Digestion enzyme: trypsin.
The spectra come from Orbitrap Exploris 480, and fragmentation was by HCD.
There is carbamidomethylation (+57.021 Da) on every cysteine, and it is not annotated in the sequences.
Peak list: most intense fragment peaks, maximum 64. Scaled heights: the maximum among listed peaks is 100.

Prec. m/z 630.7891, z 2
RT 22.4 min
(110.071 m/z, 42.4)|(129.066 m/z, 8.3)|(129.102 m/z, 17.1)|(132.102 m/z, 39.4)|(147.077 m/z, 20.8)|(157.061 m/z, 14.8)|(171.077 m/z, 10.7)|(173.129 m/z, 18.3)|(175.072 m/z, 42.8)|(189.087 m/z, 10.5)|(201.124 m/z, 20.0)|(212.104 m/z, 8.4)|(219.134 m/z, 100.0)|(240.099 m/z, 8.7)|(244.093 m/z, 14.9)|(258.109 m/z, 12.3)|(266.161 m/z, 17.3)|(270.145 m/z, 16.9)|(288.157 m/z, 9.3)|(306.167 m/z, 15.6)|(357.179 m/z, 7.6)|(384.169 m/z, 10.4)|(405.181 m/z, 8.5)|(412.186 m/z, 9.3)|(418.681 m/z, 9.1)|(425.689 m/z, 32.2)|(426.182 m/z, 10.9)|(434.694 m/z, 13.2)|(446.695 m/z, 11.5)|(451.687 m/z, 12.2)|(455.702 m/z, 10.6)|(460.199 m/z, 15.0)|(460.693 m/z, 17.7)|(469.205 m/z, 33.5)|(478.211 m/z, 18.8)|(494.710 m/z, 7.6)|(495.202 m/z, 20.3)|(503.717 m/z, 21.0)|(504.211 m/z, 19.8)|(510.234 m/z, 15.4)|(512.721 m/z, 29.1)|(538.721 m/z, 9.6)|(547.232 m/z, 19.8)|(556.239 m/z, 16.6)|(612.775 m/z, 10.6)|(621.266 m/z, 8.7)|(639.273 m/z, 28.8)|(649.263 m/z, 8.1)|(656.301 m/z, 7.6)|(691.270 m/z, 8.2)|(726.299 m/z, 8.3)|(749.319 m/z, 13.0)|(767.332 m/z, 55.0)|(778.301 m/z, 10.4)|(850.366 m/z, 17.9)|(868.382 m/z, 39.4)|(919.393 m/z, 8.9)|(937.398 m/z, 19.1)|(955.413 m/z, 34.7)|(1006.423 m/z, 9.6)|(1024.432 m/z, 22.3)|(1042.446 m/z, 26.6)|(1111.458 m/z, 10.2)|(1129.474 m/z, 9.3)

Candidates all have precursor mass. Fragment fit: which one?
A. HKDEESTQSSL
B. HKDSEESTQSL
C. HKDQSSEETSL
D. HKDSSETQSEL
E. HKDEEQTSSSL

Selected: E, HKDEEQTSSSL. Matched b and y ions stand at 11 for A, 6 for B, 5 for C, 3 for D and 14 for E.

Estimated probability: 0.99
Ions assigned:
110.07 Imm-H
132.10 y1
147.08 int. SS-28
157.06 int. SS-18
171.08 int. TS-18
175.07 int. SS
189.09 int. TS
201.12 y2-18
219.13 y2
240.10 int. EQ-18
258.11 int. EQ
266.16 b2
288.16 y3-18
306.17 y3
384.17 b6^2+
425.69 b7-18^2+
426.18 b7-17^2+
434.69 b7^2+
469.21 b8-18^2+
478.21 b8^2+
510.23 b4
512.72 b9-18^2+
556.24 b10-18^2+
621.27 b5-18
639.27 b5
749.32 b6-18
767.33 b6
850.37 b7-18
868.38 b7
937.40 b8-18
955.41 b8
1024.43 b9-18
1042.45 b9
1111.46 b10-18
1129.47 b10